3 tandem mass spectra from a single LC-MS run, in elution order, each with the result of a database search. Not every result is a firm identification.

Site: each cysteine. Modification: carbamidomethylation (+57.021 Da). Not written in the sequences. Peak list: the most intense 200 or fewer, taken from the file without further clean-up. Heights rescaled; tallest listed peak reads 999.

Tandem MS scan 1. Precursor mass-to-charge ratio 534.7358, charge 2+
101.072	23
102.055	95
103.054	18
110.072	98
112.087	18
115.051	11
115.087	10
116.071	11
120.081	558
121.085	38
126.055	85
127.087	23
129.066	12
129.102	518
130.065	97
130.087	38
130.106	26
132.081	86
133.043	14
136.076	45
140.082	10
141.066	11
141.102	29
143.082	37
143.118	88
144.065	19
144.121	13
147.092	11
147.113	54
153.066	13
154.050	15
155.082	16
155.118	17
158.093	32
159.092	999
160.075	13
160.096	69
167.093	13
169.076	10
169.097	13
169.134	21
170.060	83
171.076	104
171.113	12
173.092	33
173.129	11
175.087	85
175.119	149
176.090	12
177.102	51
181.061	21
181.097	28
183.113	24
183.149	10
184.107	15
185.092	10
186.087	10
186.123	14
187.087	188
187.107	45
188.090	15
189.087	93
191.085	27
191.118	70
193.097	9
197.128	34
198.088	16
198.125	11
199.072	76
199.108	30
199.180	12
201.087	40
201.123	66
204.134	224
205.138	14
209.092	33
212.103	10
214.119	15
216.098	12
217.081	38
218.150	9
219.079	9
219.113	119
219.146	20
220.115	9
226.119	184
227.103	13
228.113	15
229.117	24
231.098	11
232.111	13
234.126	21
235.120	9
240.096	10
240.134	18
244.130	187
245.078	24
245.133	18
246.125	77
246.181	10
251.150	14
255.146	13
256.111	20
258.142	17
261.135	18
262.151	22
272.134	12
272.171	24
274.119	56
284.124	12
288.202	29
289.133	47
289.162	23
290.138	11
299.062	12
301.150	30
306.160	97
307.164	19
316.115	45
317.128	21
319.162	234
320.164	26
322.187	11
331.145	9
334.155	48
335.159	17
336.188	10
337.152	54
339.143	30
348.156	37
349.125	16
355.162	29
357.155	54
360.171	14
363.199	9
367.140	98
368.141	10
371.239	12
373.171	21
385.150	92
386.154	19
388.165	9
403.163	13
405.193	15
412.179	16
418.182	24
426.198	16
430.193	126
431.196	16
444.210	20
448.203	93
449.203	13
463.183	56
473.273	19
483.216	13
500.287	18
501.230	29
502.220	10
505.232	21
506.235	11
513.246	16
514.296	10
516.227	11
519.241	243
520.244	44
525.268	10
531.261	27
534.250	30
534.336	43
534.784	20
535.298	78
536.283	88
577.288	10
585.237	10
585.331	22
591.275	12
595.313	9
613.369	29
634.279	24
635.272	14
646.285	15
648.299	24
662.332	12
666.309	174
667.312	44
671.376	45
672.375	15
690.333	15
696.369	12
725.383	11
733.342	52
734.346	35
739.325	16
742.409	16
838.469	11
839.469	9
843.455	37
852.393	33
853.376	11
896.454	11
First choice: ESWFAEDKG - high, 95%
Modifications: none
Backbone bonds with an ion: 6 of 8
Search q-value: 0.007
Measured neutral mass: 1067.457 Da
Order not shown by the fragments: E1-S2, K8-G9
Annotation: [(102.06, "a1"), (120.08, "immonium F"), (121.09, "immonium F isotope"), (159.09, "immonium W"), (160.10, "immonium W isotope"), (173.09, "int. AE-CO"), (186.12, "y2-H2O"), (187.11, "y2-NH3"), (189.09, "a2"), (191.12, "int. FA-CO"), (199.07, "b2-H2O"), (201.09, "int. AE"), (204.13, "y2"), (205.14, "y2 isotope"), (217.08, "b2"), (219.11, "int. FA"), (220.12, "int. FA isotope"), (244.13, "int. DK"), (245.08, "int. ED"), (245.13, "int. DK isotope"), (246.13, "int. SW-CO"), (274.12, "int. SW"), (301.15, "y3-H2O"), (306.16, "int. WF-CO"), (307.16, "int. WF-CO isotope"), (316.12, "int. AED"), (319.16, "y3"), (320.16, "y3 isotope"), (334.16, "int. WF"), (335.16, "int. WF isotope"), (348.16, "int. FAE"), (355.16, "int. EDK-H2O"), (373.17, "int. EDK"), (385.15, "b3-H2O"), (386.15, "b3-H2O isotope"), (403.16, "b3"), (405.19, "int. WFA"), (418.18, "y7-NH3++"), (430.19, "y4-H2O"), (431.20, "y4-H2O isotope"), (444.21, "int. AEDK"), (448.20, "y4"), (449.20, "y4 isotope"), (463.18, "int. FAED"), (501.23, "y5-H2O"), (502.22, "y5-NH3"), (519.24, "y5"), (520.24, "y5 isotope"), (648.30, "y6-H2O"), (666.31, "y6"), (667.31, "y6 isotope"), (852.39, "y7")]

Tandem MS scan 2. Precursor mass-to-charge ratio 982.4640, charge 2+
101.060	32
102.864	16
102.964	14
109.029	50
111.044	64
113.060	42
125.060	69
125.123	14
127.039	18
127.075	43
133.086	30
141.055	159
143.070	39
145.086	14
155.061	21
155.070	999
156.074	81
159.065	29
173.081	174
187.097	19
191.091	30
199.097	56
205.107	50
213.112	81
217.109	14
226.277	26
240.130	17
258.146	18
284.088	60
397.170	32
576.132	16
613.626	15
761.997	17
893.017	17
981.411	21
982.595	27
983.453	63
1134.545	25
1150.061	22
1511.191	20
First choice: not identified
Measured neutral mass: 1962.913 Da

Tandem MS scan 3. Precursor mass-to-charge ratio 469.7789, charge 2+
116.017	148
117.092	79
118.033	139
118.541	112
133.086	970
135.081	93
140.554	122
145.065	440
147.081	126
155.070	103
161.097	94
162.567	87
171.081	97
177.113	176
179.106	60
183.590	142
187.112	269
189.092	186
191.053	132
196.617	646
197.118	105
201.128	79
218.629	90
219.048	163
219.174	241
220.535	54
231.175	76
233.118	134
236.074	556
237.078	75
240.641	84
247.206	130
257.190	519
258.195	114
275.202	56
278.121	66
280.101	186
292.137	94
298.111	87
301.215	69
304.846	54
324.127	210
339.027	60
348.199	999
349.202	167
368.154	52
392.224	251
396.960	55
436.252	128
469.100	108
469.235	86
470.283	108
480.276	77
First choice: not identified
Measured neutral mass: 937.543 Da

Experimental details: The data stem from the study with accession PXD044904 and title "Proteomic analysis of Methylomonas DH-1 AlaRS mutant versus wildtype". Derived from Methylomonas sp. Recorded for this sample: strain: DH-1; material: cells; medium: nitrate mineral salts medium with 20% methane. The protease here was trypsin. Instrument: Q Exactive Plus (fragmentation by HCD).